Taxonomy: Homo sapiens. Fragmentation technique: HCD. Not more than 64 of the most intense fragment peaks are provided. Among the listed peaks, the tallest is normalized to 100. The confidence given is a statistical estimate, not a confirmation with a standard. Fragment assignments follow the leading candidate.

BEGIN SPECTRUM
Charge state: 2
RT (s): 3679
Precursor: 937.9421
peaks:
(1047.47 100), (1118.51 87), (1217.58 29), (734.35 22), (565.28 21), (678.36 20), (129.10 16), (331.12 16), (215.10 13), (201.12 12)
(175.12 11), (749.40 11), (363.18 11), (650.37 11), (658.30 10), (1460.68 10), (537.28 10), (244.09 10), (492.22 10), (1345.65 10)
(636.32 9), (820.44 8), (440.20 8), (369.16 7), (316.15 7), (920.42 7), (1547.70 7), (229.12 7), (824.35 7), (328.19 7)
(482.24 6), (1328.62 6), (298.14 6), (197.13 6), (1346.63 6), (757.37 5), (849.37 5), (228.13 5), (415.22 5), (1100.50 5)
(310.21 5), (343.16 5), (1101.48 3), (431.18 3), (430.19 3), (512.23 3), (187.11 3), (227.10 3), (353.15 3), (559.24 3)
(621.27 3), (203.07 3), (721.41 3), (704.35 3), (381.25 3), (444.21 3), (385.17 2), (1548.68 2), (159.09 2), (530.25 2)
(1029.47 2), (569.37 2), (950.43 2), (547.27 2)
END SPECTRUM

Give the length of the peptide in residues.
Residues: 17.

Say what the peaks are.
175.12 [y1+], 363.18 [y3+], 492.22 [y4+], 621.27 [y5+], 734.35 [y6+], 849.37 [y7+], 950.43 [y8+], 1047.47 [y9+], 1118.51 [y10+], 1217.58 [y11+], 1345.65 [y12+], 1460.68 [y13+], 1547.70 [y14+], 215.10 [b2+], 328.19 [b3+], 415.22 [b4+], 530.25 [b5+], 658.30 [b6+], 757.37 [b7+], 1029.47 [y9-H2O+], 1100.50 [y10-H2O+], 1101.48 [y10-NH3+], 1328.62 [y12-NH3+], 512.23 [b5-H2O+], 187.11 [a2+], 201.12 [internal LS], 203.07 [internal SD], 228.13 [internal QV], 229.12 [internal DL], 244.09 [internal DQ], 298.14 [internal DLS-H2O], 316.15 [internal DLS], 331.12 [internal SDQ], 343.16 [internal DQV], 385.17 [internal APTD], 430.19 [internal SDQV], 444.21 [internal LSDQ]

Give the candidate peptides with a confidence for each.
* VDLSDQVAPTDIEEGMR (0.99)